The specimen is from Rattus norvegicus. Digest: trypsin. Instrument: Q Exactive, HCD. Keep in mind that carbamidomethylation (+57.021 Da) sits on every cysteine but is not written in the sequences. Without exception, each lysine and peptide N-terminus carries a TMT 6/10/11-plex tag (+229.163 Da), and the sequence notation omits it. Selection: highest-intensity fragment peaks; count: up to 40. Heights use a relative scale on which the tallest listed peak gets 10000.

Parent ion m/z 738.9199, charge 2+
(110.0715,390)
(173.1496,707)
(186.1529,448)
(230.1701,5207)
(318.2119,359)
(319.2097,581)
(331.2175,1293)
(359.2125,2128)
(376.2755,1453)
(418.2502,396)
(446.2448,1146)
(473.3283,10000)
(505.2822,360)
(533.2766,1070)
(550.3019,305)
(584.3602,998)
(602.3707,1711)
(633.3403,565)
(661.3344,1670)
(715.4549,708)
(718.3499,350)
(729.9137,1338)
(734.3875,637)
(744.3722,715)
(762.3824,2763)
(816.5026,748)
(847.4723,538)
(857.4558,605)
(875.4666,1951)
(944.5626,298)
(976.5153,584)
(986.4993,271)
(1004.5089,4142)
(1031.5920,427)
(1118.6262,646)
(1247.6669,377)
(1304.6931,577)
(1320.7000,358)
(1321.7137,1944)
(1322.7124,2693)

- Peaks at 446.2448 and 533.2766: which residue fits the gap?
  Delta = 87.0318; match: serine (S) (residue mass 87.0320).

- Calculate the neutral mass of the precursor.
  1475.825 Da, where the mass equals 2 times (m/z − 1.00728).

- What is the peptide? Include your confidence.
  #1 ESSQTIEPK | 99%

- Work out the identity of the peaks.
    473.33 y(2)
  230.17 tag ion
  1004.51 b(7)
  762.38 b(5)
  359.21 b(1)
  875.47 b(6)
  602.37 y(3)
  661.33 b(4)
  376.28 y(1)
  729.91 precursor-H2O++
  331.22 a(1)
  446.24 b(2)
  533.28 b(3)
  584.36 y(3)-H2O
  816.50 y(5)
  744.37 b(5)-H2O
  715.45 y(4)
  1118.63 y(8)
  734.39 a(5)
  857.46 b(6)-H2O
  976.52 a(7)
  633.34 a(4)
  847.47 a(6)
  1031.59 y(7)
  418.25 a(2)
  505.28 a(3)
  944.56 y(6)
  986.50 b(7)-H2O

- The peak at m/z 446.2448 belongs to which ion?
  m/z 446.2448 = b(2); the first 2 residues (ES), charge 1+.

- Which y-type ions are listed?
  y1, y2, y3, y4, y5, y6, y7 and y8.